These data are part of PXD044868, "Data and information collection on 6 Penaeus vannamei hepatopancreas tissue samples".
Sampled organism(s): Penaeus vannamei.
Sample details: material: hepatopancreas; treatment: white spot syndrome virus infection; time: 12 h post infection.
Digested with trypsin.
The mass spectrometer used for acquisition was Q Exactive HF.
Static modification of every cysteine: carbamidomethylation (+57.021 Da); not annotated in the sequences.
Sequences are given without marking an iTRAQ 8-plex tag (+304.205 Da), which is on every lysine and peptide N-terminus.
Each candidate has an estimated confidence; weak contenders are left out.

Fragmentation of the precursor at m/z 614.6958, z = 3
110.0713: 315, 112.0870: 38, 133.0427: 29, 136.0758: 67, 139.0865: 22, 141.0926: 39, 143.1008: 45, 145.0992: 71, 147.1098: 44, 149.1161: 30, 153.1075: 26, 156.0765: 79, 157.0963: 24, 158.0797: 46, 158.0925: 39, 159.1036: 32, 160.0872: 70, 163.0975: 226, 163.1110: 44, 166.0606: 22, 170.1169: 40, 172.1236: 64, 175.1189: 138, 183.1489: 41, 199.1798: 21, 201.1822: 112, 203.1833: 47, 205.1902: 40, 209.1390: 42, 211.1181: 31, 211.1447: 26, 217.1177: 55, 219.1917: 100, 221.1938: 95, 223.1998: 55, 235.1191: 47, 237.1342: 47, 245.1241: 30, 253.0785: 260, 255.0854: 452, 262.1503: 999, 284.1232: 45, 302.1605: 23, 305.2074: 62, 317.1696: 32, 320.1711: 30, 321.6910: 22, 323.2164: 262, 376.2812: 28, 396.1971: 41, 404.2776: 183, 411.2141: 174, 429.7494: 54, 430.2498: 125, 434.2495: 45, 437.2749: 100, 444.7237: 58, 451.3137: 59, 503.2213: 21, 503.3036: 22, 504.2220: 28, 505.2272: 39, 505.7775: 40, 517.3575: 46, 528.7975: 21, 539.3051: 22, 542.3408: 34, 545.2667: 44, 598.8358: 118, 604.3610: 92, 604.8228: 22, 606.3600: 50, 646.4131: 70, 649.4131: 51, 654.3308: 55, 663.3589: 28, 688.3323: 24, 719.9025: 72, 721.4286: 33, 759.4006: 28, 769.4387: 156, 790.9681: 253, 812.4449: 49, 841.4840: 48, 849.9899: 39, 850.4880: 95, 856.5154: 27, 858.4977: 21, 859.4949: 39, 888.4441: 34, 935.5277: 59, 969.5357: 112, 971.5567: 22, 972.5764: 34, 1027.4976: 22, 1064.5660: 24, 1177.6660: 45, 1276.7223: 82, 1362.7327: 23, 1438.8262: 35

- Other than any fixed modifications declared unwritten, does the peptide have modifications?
  No, nothing to report.

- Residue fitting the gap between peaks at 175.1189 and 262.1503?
  The peaks are 87.0314 apart, matching serine (S) with residue mass 87.0320.

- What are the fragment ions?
  * 175.1189 = y1 +R
* 262.1503 = y2 +S
* 545.2667 = y5 +PAD
* 759.4006 = y7 +IT
* 969.5357 = y9 +PI
* 598.8358 = y11^2+ +AR
* 663.3589 = y12^2+ +E
* 1438.8262 = y13 +L
* 719.9025 = y13^2+
* 404.2776 = b1 +V
* 517.3575 = b2 +L
* 646.4131 = b3 +E
* 437.2749 = b5^2+ +AR
* 542.3408 = b7^2+ +PI
* 649.4131 = b9^2+ +IT
* 790.9681 = b12^2+ +PAD
* 158.0925 = y1-17
* 245.1241 = y2-17
* 856.5154 = b5-17
* 376.2812 = a1
* 284.1232 = internal PAD
* 112.0870 = immonium R-17

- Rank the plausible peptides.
  VLEARPIITPADSR
Certainty: 0.99

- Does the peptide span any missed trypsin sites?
  Zero.

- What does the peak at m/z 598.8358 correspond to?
  m/z 598.8358 is identified as y11^2+, representing the last 11 residues (ARPIITPADSR), charge 2+.